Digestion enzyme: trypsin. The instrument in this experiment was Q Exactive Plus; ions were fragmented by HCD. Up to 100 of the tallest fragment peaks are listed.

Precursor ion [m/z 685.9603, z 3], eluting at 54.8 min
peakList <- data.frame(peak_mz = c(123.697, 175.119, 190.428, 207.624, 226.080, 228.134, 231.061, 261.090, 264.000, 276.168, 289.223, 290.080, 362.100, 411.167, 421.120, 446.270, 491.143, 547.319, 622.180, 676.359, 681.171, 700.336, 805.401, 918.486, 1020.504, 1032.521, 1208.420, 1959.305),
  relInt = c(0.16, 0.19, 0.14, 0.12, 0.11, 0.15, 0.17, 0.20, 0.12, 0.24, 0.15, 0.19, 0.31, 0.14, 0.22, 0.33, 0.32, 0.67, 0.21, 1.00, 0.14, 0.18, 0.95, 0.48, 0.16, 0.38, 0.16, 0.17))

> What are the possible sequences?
{"DDMEMC[Carbamidomethyl]ELNLEETGLTR": "99%"}

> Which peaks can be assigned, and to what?
y1	175.119
internal-LN	228.134
b2	231.061
internal-ME	261.090
y2	276.168
internal-C[Carbamidomethyl]E	290.080
b3	362.100
internal-EMC[Carbamidomethyl]	421.120
y4	446.270
b4	491.143
y5	547.319
b5	622.180
y6	676.359
y7	805.401
y8	918.486
y9	1032.521

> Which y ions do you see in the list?
y1, y2, y4, y5, y6, y7, y8 and y9.

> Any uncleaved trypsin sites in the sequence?
Zero.

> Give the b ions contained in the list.
b2, b3, b4 and b5.